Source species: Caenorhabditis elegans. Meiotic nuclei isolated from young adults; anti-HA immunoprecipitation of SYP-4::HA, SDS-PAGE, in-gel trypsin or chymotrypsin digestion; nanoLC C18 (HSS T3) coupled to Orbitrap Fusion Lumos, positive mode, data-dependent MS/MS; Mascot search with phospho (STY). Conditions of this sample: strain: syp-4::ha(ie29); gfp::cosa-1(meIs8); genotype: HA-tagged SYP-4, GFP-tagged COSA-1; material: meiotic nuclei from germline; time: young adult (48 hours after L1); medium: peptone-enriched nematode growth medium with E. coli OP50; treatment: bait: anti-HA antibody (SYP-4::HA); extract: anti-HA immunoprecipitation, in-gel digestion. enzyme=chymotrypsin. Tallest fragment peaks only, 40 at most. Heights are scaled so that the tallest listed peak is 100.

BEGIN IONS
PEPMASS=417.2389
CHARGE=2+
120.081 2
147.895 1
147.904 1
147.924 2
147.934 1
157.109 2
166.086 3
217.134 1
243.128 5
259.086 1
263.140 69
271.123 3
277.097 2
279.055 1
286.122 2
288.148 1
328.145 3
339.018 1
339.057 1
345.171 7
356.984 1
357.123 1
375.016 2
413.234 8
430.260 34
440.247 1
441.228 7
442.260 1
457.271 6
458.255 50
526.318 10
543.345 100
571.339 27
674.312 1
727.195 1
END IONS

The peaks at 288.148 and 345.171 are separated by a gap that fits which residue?
A difference of 57.023 is observed; it matches glycine (G), residue mass 57.021.

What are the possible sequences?
RMGLIPF [99%]

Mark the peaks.
a5 at 543.345, y2 at 263.140, b4 at 458.255, a4 at 430.260, b5 at 571.339, b4-NH3 at 441.228, b3 at 345.171, b2-NH3 at 271.123, b3-NH3 at 328.145, y1 at 166.086, Imm-F at 120.081, b2 at 288.148, b4-H2O at 440.247

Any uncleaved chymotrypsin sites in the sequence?
Yes, 1; the enzyme did not cut after L4.

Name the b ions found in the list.
b2, b3, b4 and b5.